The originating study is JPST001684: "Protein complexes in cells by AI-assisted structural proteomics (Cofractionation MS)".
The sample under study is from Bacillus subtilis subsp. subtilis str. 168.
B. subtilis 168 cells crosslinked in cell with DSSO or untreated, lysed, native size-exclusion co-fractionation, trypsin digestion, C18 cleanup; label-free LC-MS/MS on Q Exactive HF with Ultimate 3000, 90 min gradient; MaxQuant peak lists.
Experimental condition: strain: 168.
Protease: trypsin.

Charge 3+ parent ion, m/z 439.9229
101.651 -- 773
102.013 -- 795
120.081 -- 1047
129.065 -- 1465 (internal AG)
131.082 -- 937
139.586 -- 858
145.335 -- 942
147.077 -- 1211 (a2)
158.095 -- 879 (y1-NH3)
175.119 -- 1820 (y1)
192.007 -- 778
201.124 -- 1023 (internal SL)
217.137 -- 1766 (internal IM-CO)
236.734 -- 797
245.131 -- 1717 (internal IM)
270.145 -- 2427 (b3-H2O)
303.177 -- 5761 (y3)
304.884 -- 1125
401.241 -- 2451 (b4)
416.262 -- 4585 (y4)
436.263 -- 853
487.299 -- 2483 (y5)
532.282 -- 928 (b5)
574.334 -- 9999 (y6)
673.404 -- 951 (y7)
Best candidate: SSLIMLVSALAGR
Probability: 0.99
Molecular formula: C57H104N16O17S
Calculated mass: 1316.7486 Da
Precursor mass error: -1.3 ppm
From protein: S-adenosylmethionine:tRNA ribosyltransferase-isomerase (queA, O32054)
Protein's organism: Bacillus subtilis
Observed mass: 1316.747 Da
Order taken from the database: S1-I4, A11-G12